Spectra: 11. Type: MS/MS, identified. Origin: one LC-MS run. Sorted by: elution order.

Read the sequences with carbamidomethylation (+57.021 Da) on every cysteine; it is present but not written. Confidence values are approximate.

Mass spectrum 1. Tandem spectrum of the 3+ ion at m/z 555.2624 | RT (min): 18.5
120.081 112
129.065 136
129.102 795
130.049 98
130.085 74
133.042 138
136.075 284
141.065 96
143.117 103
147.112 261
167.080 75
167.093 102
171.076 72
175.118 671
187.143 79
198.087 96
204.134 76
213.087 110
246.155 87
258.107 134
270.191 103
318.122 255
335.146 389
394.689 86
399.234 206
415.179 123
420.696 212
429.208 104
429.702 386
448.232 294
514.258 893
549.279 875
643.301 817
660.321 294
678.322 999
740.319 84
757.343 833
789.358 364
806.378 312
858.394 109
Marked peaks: imm(C(cam)) at 133.042, y1 at 175.118, internal-QE at 258.107, b2 at 270.191, y2-NH3 at 318.122, y2 at 335.146, y6-H2O 2+ at 394.689, b3 at 399.234, b7-H2O 2+ at 420.696, b7 2+ at 429.702, y3 at 448.232, b4 at 514.258, y4 at 549.279, b5 at 643.301, y5 at 678.322, b6-NH3 at 740.319, b6 at 757.343, y6-NH3 at 789.358, y6 at 806.378, b7 at 858.394
Match: RLEDENTQETICR [99%]
Molecular formula: C65H110N22O27S
Matched intensity: 72%

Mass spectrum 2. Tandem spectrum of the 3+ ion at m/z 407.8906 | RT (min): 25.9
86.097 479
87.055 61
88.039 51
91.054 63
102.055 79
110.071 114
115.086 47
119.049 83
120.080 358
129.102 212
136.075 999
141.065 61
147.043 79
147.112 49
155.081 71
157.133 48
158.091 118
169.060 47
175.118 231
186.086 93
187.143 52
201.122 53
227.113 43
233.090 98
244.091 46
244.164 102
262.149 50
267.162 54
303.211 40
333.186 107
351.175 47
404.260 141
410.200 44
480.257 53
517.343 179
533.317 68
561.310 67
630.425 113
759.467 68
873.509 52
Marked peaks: imm(L/I) at 86.097, imm(N) at 87.055, imm(E) at 102.055, imm(Y) at 136.075, y1-NH3 at 158.091, y1 at 175.118, internal-NA at 186.086, internal-NE at 244.091, y2 at 303.211, y3 at 404.260, y4 at 517.343, y5 at 630.425, y6 at 759.467, y7 at 873.509
Match: YNANELLTKR [99%]
Molecular formula: C53H88N16O17
Matched intensity: 56%

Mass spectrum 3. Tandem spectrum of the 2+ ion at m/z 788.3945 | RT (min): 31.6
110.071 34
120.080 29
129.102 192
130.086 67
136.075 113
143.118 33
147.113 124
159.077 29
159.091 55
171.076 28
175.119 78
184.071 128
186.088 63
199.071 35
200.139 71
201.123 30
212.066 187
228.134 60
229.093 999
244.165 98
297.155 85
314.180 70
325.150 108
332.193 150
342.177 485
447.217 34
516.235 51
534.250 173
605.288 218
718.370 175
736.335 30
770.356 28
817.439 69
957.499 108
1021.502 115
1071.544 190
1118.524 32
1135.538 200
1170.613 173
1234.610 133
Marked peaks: y1-H2O at 129.102, y1-NH3 at 130.086, y1 at 147.113, internal-AS at 159.077, internal-GQ at 186.088, internal-NI-CO at 200.139, b2-NH3 at 212.066, internal-NI at 228.134, b2 at 229.093, a3 at 314.180, b3-NH3 at 325.150, y3 at 332.193, b3 at 342.177, y4 at 447.217, y5-H2O at 516.235, y5 at 534.250, y6 at 605.288, y7 at 718.370, y8 at 817.439, y10-CH4SO at 957.499, y10 at 1021.502, y11-CH4SO at 1071.544, y11-NH3 at 1118.524, y11 at 1135.538, y12-CH4SO at 1170.613, y12 at 1234.610
Match: NNIVNGM(ox)VLASDGQK [99%]
Molecular formula: C64H110N20O24S
Matched intensity: 84%

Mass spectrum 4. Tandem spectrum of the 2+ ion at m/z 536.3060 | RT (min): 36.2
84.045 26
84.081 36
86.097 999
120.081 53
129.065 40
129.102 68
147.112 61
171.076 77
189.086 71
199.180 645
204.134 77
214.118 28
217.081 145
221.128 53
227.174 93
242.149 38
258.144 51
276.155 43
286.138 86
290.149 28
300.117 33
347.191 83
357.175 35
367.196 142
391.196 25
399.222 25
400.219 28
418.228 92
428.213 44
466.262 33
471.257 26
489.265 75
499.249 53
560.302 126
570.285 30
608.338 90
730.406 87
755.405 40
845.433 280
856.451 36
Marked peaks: imm(E-H2O) at 84.045, imm(K-NH3) at 84.081, imm(L/I) at 86.097, y1-H2O at 129.102, y1 at 147.112, a2 at 199.180, internal-AAA at 214.118, b2 at 227.174, internal-GIA at 242.149, y2-H2O at 258.144, y2 at 276.155, internal-IDG at 286.138, y3 at 347.191, internal-DGIA at 357.175, b4 at 399.222, y4-H2O at 400.219, y4 at 418.228, y5-H2O at 471.257, y5 at 489.265, y6 at 560.302, y8 at 730.406, y9 at 845.433
Match: LIDGIAAAAEK [99%]
Molecular formula: C47H82N12O16
Matched intensity: 74%
Probably mixed in: TDTFAAVYGK (2+, m/z 536.77): y2 at 204.134, b2 at 217.081, y3 at 367.196, y4 at 466.262, y6 at 608.338, y7 at 755.405, y8 at 856.451

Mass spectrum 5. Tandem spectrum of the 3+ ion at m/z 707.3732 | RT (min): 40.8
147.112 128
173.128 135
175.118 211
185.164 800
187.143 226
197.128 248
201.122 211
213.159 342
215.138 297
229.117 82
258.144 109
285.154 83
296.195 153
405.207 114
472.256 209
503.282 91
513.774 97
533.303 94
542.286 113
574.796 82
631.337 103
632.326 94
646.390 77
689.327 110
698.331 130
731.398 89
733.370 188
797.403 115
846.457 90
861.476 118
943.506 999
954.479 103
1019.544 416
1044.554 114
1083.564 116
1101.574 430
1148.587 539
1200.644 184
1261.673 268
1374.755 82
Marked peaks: internal-SL-CO at 173.128, y1 at 175.118, a2 at 185.164, internal-SL at 201.122, b2 at 213.159, internal-VE at 229.117, y3 at 405.207, y4 at 533.303, y10 2+ at 574.796, y11 2+ at 631.337, y5 at 646.390, y13 2+ at 731.398, y7 at 861.476, y17 2+ at 954.479, y9 at 1019.544, b10-H2O at 1083.564, b10 at 1101.574, y10 at 1148.587, y11 at 1261.673, y12 at 1374.755
Match: IVETSESLIEGTSQLKTER [99%]
Molecular formula: C89H154N24O35
Matched intensity: 54%

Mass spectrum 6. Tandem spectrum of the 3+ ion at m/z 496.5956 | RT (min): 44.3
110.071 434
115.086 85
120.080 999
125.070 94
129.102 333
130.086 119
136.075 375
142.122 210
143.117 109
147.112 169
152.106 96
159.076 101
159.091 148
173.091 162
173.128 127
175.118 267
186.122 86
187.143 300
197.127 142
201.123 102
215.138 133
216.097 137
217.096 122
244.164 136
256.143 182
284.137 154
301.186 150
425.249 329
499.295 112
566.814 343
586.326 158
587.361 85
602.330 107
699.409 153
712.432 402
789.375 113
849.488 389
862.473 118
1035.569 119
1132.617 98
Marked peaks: imm(H) at 110.071, imm(F) at 120.080, imm(Y) at 136.075, y1 at 175.118, y4 at 499.295, y5 at 586.326, y6 at 699.409, y7 at 862.473
Match: FNLNHYISPNLR [90%]
Molecular formula: C68H102N20O18
Matched intensity: 33%
Probably mixed in: LTAAPWHGIQLGPK (3+, m/z 496.95): y1 at 147.112, b2 at 215.138, y2 at 244.164, y3 at 301.186, y7 at 712.432, y8 at 849.488, y9 at 1035.569, y10 at 1132.617

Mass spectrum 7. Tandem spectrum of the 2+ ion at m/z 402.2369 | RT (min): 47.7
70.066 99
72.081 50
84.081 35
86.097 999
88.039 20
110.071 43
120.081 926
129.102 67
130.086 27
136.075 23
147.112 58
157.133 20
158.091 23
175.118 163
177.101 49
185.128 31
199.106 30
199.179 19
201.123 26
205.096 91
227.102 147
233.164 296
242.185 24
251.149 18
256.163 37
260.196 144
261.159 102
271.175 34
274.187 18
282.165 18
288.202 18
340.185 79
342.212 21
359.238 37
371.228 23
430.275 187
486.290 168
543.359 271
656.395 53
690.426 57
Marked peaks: imm(P) at 70.066, imm(K-NH3) at 84.081, imm(L/I) at 86.097, imm(F) at 120.081, y1-H2O at 129.102, y1-NH3 at 130.086, y1 at 147.112, a2 at 177.101, internal-PE-CO at 199.106, b2 at 205.096, internal-PE at 227.102, y2-H2O at 242.185, y2 at 260.196, internal-LPE at 340.185, y3-H2O at 371.228, y4 at 486.290, y6 at 656.395
Match: FGLPELK [99%]
Molecular formula: C39H62N8O10
Matched intensity: 66%
Probably mixed in: LFIAALR (2+, m/z 402.26): y1 at 175.118, b2 at 261.159, y2 at 288.202, y3 at 359.238, y4 at 430.275, y5 at 543.359, y6 at 690.426

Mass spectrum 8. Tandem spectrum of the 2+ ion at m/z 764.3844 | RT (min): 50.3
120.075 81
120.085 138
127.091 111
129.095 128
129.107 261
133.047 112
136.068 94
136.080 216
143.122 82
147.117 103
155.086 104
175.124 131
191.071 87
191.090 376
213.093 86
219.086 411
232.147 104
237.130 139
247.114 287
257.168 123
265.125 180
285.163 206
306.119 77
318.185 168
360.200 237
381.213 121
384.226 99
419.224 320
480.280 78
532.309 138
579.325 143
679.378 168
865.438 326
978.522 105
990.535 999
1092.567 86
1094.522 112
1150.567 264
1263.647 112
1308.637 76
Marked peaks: y7-H2O 2+ at 381.213, y5 at 579.325, y9 at 990.535, y10 at 1150.567, y11 at 1263.647
Match: YTLCPNTVYAIGR [90%]
Molecular formula: C68H106N18O20S
Matched intensity: 23%
Probably mixed in: M(ox)ASENLGEFLTGNK (2+, m/z 763.86): y4 at 419.224, y5 at 532.309, y6 at 679.378, y8 at 865.438, y9 at 978.522, y10 at 1092.567, y12 at 1308.637

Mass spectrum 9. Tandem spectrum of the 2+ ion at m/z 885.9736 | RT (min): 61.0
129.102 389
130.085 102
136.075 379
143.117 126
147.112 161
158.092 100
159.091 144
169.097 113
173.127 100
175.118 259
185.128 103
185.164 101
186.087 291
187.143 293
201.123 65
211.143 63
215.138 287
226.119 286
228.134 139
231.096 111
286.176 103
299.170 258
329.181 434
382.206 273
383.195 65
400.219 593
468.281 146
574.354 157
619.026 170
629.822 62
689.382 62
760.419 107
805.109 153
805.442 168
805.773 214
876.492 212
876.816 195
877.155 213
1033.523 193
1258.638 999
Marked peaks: y1-H2O at 129.102, y1-NH3 at 130.085, y1 at 147.112, internal-NA-CO at 158.092, imm(W) at 159.091, internal-AL at 185.128, internal-NA at 186.087, a2 at 187.143, y2-NH3 at 201.123, internal-LP at 211.143, b2 at 215.138, internal-PQ at 226.119, internal-LN at 228.134, internal-ATL at 286.176, internal-LNA at 299.170, b3 at 329.181, b4-H2O at 382.206, b4-NH3 at 383.195, b4 at 400.219, y6 at 574.354, y12 2+ at 629.822, y7 at 689.382, y8 at 760.419, y10 at 1033.523, y12 at 1258.638
Match: TLNALPQSWADATLAAK [99%]
Molecular formula: C79H127N21O25
Matched intensity: 68%

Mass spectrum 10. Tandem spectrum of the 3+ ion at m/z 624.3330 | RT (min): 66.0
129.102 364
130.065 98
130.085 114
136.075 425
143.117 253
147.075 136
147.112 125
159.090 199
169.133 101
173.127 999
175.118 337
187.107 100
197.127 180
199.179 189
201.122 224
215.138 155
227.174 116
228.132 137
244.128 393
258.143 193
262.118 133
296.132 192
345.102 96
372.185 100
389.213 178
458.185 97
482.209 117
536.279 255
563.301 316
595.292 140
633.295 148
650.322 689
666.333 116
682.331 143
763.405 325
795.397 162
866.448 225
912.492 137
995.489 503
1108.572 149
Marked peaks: y1-H2O at 129.102, y1-NH3 at 130.085, y1 at 147.112, imm(W) at 159.090, a2 at 173.127, internal-II-CO at 199.179, b2 at 201.122, internal-II at 227.174, internal-IN at 228.132, b3 at 258.143, internal-NF at 262.118, internal-GTH at 296.132, y3-NH3 at 372.185, y3 at 389.213, internal-GTHW at 482.209, y4 at 536.279, y5-NH3 at 633.295, y5 at 650.322, b6 at 682.331, y6 at 763.405, b8 at 866.448, b9 at 995.489, b10 at 1108.572
Match: TVGTHWLAEIINFNQK [99%]
Molecular formula: C86H131N23O24
Matched intensity: 64%

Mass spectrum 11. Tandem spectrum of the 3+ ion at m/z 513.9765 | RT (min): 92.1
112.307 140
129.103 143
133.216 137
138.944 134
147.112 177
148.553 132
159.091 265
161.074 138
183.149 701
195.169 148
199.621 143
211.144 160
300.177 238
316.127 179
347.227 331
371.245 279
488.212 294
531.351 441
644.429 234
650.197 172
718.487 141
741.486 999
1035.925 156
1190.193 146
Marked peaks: y1-H2O at 129.103, y1 at 147.112, imm(W) at 159.091, internal-PL-CO at 183.149, internal-PL at 211.144, internal-WE at 316.127, y3 at 347.227, y7 2+ at 371.245, b4 at 488.212, y5 at 531.351, y6 at 644.429, y7 at 741.486
Match: TAWEVLVPLLASLK [90%]
Molecular formula: C74H122N16O19
Matched intensity: 70%

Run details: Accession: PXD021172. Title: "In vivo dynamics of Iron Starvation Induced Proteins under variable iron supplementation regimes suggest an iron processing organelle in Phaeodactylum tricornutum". The sample under study is from Phaeodactylum tricornutum. The sample: material: cells. Proteolysis: trypsin. For these measurements the instrument was Q Exactive Plus.